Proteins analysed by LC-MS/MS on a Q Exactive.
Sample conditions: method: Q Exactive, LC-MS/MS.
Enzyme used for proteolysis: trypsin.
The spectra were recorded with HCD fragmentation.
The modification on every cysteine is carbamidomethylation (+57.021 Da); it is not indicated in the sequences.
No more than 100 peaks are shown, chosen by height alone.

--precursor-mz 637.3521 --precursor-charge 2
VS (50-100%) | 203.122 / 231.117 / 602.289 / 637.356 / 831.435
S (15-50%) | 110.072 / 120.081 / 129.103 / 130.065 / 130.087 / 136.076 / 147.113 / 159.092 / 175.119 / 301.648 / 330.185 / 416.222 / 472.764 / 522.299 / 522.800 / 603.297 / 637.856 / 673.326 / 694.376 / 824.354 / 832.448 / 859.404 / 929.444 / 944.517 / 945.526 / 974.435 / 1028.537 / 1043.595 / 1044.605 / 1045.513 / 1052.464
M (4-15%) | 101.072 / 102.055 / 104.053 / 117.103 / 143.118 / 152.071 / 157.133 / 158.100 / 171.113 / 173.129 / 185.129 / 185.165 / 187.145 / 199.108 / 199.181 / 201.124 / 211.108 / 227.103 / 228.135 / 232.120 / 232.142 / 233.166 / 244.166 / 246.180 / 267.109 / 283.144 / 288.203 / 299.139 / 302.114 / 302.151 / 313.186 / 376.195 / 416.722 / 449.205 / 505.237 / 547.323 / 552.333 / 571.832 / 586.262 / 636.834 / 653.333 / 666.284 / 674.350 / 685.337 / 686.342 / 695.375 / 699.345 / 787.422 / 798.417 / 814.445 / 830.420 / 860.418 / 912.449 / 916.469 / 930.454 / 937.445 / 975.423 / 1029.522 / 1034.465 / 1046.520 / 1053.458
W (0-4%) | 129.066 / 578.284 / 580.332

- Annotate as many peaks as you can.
  102.055 is Imm-E, 104.053 is Imm-M, 110.072 is Imm-H, 129.103 is y1-H2O, 130.087 is y1-NH3, 136.076 is Imm-Y, 147.113 is y1, 203.122 is a2, 231.117 is b2, 232.120 is b2 M+1, 246.180 is y2, 330.185 is b3, 416.222 is y7²⁺, 416.722 is y7²⁺ M+1, 449.205 is internal GYEV, 472.764 is y8²⁺, 522.299 is y9²⁺, 522.800 is y9²⁺ M+1, 552.333 is a5, 571.832 is y10²⁺, 580.332 is b5, 637.356 is precursor²⁺, 637.856 is precursor²⁺ M+1, 694.376 is y6, 695.375 is y6 M+1, 831.435 is y7, 944.517 is y8, 945.526 is y8 M+1, 1043.595 is y9, 1044.605 is y9 M+1

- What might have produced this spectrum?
  MVVLHGYEVVK
Conf.: very strong, 99%